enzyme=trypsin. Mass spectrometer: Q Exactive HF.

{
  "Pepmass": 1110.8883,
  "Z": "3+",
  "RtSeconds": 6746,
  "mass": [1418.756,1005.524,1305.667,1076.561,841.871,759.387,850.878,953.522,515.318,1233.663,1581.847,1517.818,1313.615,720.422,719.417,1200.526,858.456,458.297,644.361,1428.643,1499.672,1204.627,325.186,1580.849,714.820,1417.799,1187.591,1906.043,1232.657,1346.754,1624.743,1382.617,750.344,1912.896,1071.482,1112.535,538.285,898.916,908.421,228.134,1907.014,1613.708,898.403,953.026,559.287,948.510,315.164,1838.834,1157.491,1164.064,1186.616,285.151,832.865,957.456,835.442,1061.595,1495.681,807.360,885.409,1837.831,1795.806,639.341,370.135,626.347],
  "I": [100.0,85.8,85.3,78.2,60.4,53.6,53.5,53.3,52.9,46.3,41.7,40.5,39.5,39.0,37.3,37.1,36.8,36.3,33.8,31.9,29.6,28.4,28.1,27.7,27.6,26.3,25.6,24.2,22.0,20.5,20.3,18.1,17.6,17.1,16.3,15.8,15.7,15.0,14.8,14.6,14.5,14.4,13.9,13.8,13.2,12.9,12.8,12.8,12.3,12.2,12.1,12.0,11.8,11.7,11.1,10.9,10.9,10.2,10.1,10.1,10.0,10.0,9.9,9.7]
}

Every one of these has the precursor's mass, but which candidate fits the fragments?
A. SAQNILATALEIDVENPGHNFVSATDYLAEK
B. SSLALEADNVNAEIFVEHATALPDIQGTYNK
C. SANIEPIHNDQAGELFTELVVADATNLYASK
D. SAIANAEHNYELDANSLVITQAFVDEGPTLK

Option D, SAIANAEHNYELDANSLVITQAFVDEGPTLK. For the b and y ions, the match counts are 0 for A, 0 for B, 0 for C and 23 for D.

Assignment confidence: very high
Annotation: 458.297 y(4); 515.318 y(5); 644.361 y(6); 759.387 y(7); 858.456 y(8); 1005.524 y(9); 1076.561 y(10); 1204.627 y(11); 1305.667 y(12); 1418.756 y(13); 1517.818 y(14); 908.421 b(9); 1071.482 b(10); 1200.526 b(11); 1313.615 b(12); 1428.643 b(13); 714.820 b(13)^2; 1499.672 b(14); 750.344 b(14)^2; 1613.708 b(15); 807.360 b(15)^2; 850.878 b(16)^2; 1912.896 b(18); 626.347 y(6)-18; 1186.616 y(11)-18; 1187.591 y(11)-17; 325.186 b(4)-18; 841.871 b(16)-18^2
Another precursor seems to contribute: TNVPNIYAIGDIIDGPPLAHK (2+), giving 315.164 b(3); 639.341 b(6); 719.417 y(7); 1232.657 y(12)